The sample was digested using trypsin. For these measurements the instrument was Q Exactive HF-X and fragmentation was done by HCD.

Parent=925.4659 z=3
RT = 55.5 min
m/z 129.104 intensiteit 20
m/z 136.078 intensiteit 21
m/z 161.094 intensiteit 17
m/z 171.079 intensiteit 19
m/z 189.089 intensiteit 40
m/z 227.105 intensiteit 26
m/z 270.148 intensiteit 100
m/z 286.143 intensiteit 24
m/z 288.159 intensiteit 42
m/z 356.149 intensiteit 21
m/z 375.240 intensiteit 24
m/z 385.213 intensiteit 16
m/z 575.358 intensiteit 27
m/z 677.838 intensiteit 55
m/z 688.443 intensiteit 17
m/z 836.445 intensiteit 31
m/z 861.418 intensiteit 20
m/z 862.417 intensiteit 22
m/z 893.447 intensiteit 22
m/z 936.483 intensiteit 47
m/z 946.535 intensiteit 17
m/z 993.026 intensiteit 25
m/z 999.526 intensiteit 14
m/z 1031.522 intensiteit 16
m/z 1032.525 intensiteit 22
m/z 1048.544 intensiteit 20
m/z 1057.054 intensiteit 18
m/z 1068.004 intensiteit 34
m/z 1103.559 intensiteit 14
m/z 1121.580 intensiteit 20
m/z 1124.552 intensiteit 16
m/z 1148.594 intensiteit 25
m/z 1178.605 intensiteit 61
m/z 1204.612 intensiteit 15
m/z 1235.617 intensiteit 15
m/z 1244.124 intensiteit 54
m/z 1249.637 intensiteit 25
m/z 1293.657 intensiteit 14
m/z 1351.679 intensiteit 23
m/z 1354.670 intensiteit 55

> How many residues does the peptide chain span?
It contains 25 residues.

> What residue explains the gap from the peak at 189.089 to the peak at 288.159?
Measured gap 99.070 versus residue mass 99.068: a match to valine (V).

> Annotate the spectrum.
y3 (375.240) | y5 (575.358) | y6 (688.443) | y8 (946.535) | y10 (1148.594) | y11 (1249.637) | y17++ (936.483) | y18++ (993.026) | y19++ (1057.054) | y20++ (1121.580) | y21++ (1178.605) | y22++ (1244.124) | y23++ (1293.657) | b2 (189.089) | b3 (288.159) | b10 (1103.559) | y19-NH3++ (1048.544) | y22-NH3++ (1235.617) | b2-H2O (171.079) | b3-H2O (270.148) | a2 (161.094)

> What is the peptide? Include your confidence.
STVMNEQISLGHDLTSDEELTVLSR (0.99)
Probably mixed in: VDAVIFTAGIGENDAVTR, 2+, precursor 924.48. Ions: b3 (286.143) | b4 (385.213) | y8 (861.418) | y10 (1031.522)